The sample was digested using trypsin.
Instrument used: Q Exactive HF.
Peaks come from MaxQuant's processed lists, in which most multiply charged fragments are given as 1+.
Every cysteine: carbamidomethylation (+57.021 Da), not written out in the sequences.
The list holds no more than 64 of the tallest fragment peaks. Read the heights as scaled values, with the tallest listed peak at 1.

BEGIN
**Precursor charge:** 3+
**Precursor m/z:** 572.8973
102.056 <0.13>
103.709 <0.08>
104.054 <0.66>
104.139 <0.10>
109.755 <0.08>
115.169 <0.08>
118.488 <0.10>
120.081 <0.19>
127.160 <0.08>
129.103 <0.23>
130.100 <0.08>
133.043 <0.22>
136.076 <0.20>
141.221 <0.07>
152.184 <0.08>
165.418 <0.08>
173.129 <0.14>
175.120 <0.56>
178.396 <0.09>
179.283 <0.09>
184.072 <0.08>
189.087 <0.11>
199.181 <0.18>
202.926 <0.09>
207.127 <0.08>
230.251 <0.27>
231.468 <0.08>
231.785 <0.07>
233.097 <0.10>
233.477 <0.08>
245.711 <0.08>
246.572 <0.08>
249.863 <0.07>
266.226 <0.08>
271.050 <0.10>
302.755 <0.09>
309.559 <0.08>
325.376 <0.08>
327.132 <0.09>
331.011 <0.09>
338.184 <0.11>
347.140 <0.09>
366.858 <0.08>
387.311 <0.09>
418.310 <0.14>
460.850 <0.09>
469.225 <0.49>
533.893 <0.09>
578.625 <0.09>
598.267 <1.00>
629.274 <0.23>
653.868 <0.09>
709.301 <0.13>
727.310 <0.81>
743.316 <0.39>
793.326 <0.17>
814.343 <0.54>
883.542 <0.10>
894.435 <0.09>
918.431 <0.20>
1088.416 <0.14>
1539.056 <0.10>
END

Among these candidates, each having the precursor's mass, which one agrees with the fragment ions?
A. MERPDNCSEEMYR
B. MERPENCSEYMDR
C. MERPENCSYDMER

Candidate A.

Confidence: 0.99
Fragment annotation:
175.120: y1
338.184: y2
469.225: y3
598.267: y4
727.310: y5
814.343: y6
1088.416: y8
793.326: y12²⁺
629.274: b5
743.316: b6
709.301: y5-H2O
233.097: a2
327.132: PDN internal
102.056: immonium E
104.054: immonium M
133.043: immonium C(cam)
136.076: immonium Y